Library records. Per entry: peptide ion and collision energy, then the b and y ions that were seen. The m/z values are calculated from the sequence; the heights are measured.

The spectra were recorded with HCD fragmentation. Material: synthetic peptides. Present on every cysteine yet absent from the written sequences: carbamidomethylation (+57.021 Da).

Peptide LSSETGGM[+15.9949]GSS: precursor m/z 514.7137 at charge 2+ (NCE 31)
106.050 94 y1
193.082 39 y2
201.123 100 b2
250.103 10 y3
288.155 8 b3
397.139 16 y4
417.198 11 b4
454.160 11 y5
511.182 13 y6
518.246 8 b5
575.267 4 b6
612.229 28 y7
632.289 23 b7
741.272 3 y8
779.324 8 b8
828.304 3 y9
836.345 9 b9
915.336 2 y10
923.378 9 b10

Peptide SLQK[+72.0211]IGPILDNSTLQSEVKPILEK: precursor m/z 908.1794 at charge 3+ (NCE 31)
147.113 17 y1
201.123 27 b2
276.155 10 y2
300.192 1 y5++
329.182 78 b3
389.239 15 y3
502.324 1 y4
521.811 1 y9++
529.298 100 b4
569.329 1 b10++
599.376 71 y5
642.382 30 b5
692.906 4 y12++
727.471 34 y6
793.443 10 y14++
826.540 13 y7
850.957 6 y15++
909.540 3 b8
955.582 13 y8
964.041 2 y17++
1012.567 24 y18++
1041.078 92 y19++
1042.614 27 y9
1097.620 26 y20++
1137.651 1 b10
1170.673 18 y10
1197.678 5 y21++
1251.694 1 b11
1261.707 2 y22++
1283.757 7 y11
1384.805 9 y12
1439.774 2 b13
1471.837 10 y13
1585.880 14 y14
1700.906 13 y15
1813.991 7 y16
1927.075 1 y17

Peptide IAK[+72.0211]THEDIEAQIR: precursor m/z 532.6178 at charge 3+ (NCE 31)
175.119 100 y1
185.128 6 b2
244.153 13 y4++
288.203 13 y2
312.179 4 b5++
385.245 2 b3
416.262 2 y3
487.299 7 y4
555.781 17 y9++
606.304 5 y10++
616.341 3 y5
623.351 2 b5
706.362 11 y11++
729.425 7 y6
741.881 29 y12++
752.394 4 b6
844.452 4 y7
867.421 1 b7
973.495 2 y8
1110.554 1 y9
1211.601 4 y10

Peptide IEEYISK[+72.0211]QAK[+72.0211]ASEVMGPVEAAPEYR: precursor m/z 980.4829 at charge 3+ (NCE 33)
175.119 100 y1
243.134 33 b2
564.278 30 y4
635.315 16 y5
706.352 30 y6
835.394 17 y7
1031.516 42 y9
1088.537 55 y10
1219.578 44 y11
1318.646 30 y12

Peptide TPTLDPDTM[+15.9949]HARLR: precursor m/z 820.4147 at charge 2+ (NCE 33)
175.119 62 y1
199.108 9 b2
288.203 100 y2
300.155 7 b3
413.239 3 b4
799.436 4 y6
1352.626 44 b12
1465.710 9 b13

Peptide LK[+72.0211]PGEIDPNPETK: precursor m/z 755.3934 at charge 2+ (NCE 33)
147.113 8 y1
248.160 10 y2
314.207 39 b2
474.256 28 y4
588.299 2 y5
598.793 21 y11++
685.352 94 y6
698.851 4 y12++
800.378 12 y7
913.463 9 y8
1042.505 5 y9
1099.527 17 y10
1196.579 100 y11

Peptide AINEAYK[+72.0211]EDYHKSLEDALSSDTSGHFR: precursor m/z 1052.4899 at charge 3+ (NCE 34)
175.119 57 y1
185.128 21 b2
299.171 20 b3
428.214 34 b4
704.347 55 y6
906.406 25 y8
993.438 100 y9
1106.500 46 b9
1106.522 46 y10
1177.560 60 y11
1292.587 29 y12

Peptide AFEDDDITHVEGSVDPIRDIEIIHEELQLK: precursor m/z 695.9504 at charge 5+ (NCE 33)
147.113 24 y1
219.113 59 b2
260.197 14 y2
348.155 3 b3
388.255 5 y3
448.745 56 y7++
463.182 1 b4
501.340 12 y4
505.287 10 y8++
561.830 9 y9++
616.019 100 y15+++
630.382 14 y5
682.893 3 y11++
716.395 2 y18+++
735.402 13 y19+++
740.406 1 y12++
759.425 48 y6
778.416 19 y20+++
857.126 21 y22+++
890.808 21 y23+++
896.484 46 y7
907.368 6 b8
923.525 32 y15++
928.503 3 y24+++
966.845 3 y25+++
981.039 4 y16++
1005.187 3 y26+++
1009.568 10 y8
1030.573 3 y17++
1043.530 3 y27+++
1074.089 2 y18++
1086.544 2 y28+++
1102.600 10 y19++
1167.121 13 y20++
1216.655 11 y21++

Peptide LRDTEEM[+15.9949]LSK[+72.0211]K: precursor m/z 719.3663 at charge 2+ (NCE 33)
147.113 88 y1
270.192 16 b2
347.229 100 y2
385.219 12 b3
434.261 68 y3
446.197 9 b7++
486.267 8 b4
527.260 13 y8++
547.345 19 y4
615.310 29 b5
744.352 60 b6
891.388 29 b7
952.466 11 y7
1004.472 23 b8
1091.504 36 b9
1168.540 9 y9
1291.620 18 b10

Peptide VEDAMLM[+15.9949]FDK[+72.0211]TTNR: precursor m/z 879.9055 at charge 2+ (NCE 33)
175.119 37 y1
229.118 36 b2
289.162 10 y2
344.145 69 b3
390.210 20 y3
415.182 39 b4
477.238 2 y7++
491.257 34 y4
546.223 11 b5
550.756 5 y8++
607.298 4 y9++
659.307 6 b6
691.373 71 y5
806.400 51 y6
953.469 100 y7
1100.504 72 y8
1213.588 51 y9
1344.629 24 y10
1415.666 7 y11
1530.693 11 y12

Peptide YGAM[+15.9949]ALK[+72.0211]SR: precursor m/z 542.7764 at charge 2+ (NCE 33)
175.119 33 y1
221.092 51 b2
262.151 26 y2
292.129 36 b3
397.215 23 y6++
412.205 48 b7++
439.165 5 b4
462.267 46 y3
575.351 58 y4
646.388 100 y5
793.424 28 y6
823.402 94 b7
864.461 12 y7
921.482 30 y8

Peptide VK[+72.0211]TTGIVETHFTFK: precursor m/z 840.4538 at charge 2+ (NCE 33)
147.113 15 y1
294.181 10 y2
300.192 89 b2
395.229 12 y3
401.239 30 b3
542.297 20 y4
559.309 5 b5
561.303 2 y9++
589.814 2 y10++
640.338 6 y11++
672.393 4 b6
679.356 27 y5
690.862 2 y12++
780.404 30 y6
790.920 6 y13++
909.446 29 y7
1008.515 51 y8
1121.599 14 y9
1178.620 45 y10
1279.668 48 y11
1285.679 5 b11
1380.716 100 y12

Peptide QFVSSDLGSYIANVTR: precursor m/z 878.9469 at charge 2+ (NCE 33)
175.119 100 y1
276.134 19 b2
375.235 14 y3
462.235 9 b4
923.495 17 y8
980.516 89 y9
1093.600 56 y10
1197.579 59 b11